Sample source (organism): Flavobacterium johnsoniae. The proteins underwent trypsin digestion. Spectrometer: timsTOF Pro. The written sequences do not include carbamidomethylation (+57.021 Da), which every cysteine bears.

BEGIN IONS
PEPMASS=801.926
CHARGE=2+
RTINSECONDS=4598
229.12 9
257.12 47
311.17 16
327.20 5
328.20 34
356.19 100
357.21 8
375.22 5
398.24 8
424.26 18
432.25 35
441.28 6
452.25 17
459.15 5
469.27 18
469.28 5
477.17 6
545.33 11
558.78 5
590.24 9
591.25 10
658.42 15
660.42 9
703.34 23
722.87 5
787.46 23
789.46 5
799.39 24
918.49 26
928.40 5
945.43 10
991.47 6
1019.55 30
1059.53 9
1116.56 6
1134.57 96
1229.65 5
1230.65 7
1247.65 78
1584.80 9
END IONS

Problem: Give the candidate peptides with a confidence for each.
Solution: AANVIDTMELIGEVK [99%]

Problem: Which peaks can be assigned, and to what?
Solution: 229.12 = internal ID; 257.12 = b3; 327.20 = internal NVI; 328.20 = a4; 356.19 = b4; 357.21 = y3-H2O; 375.22 = y3; 398.24 = internal ANVI; 432.25 = y4; 441.28 = a5; 452.25 = b5-NH3; 469.27 = b5; 545.33 = y5; 558.78 = y10-H2O++; 787.46 = y7; 918.49 = y8; 928.40 = b9-NH3; 945.43 = b9; 1019.55 = y9; 1116.56 = y10-H2O; 1134.57 = y10; 1229.65 = y11-H2O; 1230.65 = y11-H2O M+1; 1247.65 = y11

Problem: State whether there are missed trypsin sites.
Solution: Missed cleavages: none.

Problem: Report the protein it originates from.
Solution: ribose-phosphate diphosphokinase (SAMN05444388_101815, A0A1M6Q1E4), residues 199 to 213 (shared; other genes: 1).

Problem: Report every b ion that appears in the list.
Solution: b3, b4, b5 and b9.